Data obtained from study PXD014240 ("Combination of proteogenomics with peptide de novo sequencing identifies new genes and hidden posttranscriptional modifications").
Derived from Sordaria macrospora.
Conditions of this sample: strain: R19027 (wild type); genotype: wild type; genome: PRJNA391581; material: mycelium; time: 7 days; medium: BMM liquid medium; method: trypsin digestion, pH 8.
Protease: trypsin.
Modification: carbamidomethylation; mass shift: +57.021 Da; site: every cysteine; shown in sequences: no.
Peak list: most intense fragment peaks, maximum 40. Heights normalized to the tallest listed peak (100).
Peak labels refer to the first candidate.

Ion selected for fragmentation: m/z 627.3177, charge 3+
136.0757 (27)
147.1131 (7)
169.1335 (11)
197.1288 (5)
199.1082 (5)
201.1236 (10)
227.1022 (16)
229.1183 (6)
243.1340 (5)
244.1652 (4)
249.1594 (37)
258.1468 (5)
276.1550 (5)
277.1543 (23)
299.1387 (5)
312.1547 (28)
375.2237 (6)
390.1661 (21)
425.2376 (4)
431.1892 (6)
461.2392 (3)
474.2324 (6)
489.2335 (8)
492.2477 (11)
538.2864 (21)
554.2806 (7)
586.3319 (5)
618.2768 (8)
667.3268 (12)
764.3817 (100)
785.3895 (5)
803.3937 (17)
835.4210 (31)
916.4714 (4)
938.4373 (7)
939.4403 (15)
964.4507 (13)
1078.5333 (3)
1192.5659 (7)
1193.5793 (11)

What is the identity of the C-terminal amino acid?
K = lysine.

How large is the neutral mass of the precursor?
1878.931 Da, i.e. (m/z − 1.00728) × 3.

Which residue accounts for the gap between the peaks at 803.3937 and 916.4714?
Observed 113.0777, residue mass 113.0841, matched to leucine or isoleucine (L/I).

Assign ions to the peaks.
m/z 136.0757: Y immonium
m/z 147.1131: y1
m/z 169.1335: int PV-CO
m/z 197.1288: int PV
m/z 199.1082: int PE-CO
m/z 201.1236: int IS
m/z 227.1022: int PE
m/z 229.1183: int DL
m/z 243.1340: int LE
m/z 249.1594: a2
m/z 258.1468: y2-H2O
m/z 276.1550: y2
m/z 277.1543: b2
m/z 312.1547: int PVD
m/z 375.2237: y3
m/z 390.1661: int PEY
m/z 425.2376: int PVDL
m/z 474.2324: b4-H2O
m/z 489.2335: int PEYV
m/z 492.2477: b4
m/z 538.2864: y4
m/z 554.2806: int PVDLE
m/z 618.2768: int PEYVE
m/z 667.3268: y5
m/z 764.3817: y6
m/z 785.3895: b7-H2O
m/z 803.3937: b7
m/z 835.4210: y7
m/z 916.4714: b8
m/z 964.4507: y8
m/z 1192.5659: y10
m/z 1193.5793: y10 13C

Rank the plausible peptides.
YISQPVDLEAPEYVEK [0.99]

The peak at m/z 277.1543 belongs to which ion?
The ion b2 accounts for m/z 277.1543: the first 2 residues (YI), charge 1+.